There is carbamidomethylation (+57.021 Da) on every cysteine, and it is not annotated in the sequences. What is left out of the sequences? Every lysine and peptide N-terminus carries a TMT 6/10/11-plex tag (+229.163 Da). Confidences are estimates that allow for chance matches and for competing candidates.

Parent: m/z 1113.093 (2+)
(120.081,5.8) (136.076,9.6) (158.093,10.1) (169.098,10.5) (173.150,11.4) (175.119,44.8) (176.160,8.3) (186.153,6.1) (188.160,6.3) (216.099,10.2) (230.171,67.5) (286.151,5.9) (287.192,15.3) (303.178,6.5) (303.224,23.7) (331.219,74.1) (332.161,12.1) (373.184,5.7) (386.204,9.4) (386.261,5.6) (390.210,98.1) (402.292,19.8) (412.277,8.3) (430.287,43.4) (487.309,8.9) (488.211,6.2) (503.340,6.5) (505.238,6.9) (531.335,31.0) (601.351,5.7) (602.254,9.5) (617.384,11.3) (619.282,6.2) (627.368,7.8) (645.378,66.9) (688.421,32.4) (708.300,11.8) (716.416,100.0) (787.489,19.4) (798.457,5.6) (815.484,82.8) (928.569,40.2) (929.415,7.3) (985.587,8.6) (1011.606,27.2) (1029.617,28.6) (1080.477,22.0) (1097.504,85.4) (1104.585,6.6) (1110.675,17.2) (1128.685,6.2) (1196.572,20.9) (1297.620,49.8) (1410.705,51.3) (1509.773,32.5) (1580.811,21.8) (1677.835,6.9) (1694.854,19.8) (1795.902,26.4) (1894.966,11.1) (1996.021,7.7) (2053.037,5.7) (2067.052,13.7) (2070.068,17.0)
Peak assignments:
120.081: immonium F
136.076: immonium Y
158.093: y1-17
169.098: internal PA
175.119: y1
216.099: internal TN
230.171: cleaved tag
286.151: y2-17
303.178: y2
303.224: a1
331.219: b1
332.161: internal PAY
373.184: y3-17
386.204: internal VTNA
390.210: y3
402.292: a2
412.277: b2-18
430.287: b2
488.211: y4-17
503.340: a3
505.238: y4
531.335: b3
602.254: y5-17
617.384: a4
619.282: y5
627.368: b4-18
645.378: b4
688.421: a5
708.300: internal PAYFND
716.416: b5
787.489: a6
798.457: b6-17
815.484: b6
928.569: b7
929.415: y7
1011.606: b8-18
1029.617: b8
1080.477: y9-17
1097.504: y9
1104.585: prec-17^2
1110.675: b9-18
1128.685: b9
1196.572: y10
1297.620: y11
1410.705: y12
1509.773: y13
1580.811: y14
1677.835: y15-17
1694.854: y15
1795.902: y16
1894.966: y17
Top hit: TVTNAVITVPAYFNDSQR
How sure: confident
Other candidates: n/a
Elemental formula: C96[13C]4H158N25[15N]O31
Monoisotopic mass: 2224.1691 Da
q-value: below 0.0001
Species: Drosophila melanogaster
Stretches of unproven order: P10-A11, Y12-F13

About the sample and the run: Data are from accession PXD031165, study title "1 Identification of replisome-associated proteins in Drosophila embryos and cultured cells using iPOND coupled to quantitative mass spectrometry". Source organism: Drosophila melanogaster. Digestion: trypsin. The peptide ions were fragmented by HCD.